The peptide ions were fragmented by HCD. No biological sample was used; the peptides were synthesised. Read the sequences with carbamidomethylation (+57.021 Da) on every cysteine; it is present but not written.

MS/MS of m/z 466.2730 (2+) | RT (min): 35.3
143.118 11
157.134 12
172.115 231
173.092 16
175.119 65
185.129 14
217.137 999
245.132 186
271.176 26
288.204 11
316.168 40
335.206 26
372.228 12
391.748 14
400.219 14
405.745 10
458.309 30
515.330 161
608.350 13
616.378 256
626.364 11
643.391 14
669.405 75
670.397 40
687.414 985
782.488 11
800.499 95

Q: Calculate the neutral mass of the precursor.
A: Mass (neutral) 930.531 Da, computed as (m/z − 1.00728) × 2.

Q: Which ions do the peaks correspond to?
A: 175.119 y1, 288.204 y2, 458.309 y4, 515.330 y5, 616.378 y6, 687.414 y7, 800.499 y8, 245.132 b2, 316.168 b3, 271.176 y2-NH3, 669.405 y7-H2O, 335.206 y7-H2O++, 782.488 y8-H2O, 391.748 y8-H2O++, 217.137 a2, 157.134 internal IA-CO, 173.092 internal AT, 185.129 internal IA

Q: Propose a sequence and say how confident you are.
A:
1) MIATGGLLR [0.99]

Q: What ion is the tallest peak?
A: The ion at m/z 217.137 is a2, corresponding to the first 2 residues (MI), charge 1+, minus CO.

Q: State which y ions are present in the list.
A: y1, y2, y4, y5, y6, y7 and y8.

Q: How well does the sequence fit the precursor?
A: Since the calculated m/z is 466.2733, the error works out to -0.7 ppm.

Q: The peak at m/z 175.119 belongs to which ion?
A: The ion y1 accounts for m/z 175.119: the last residue (R), charge 1+.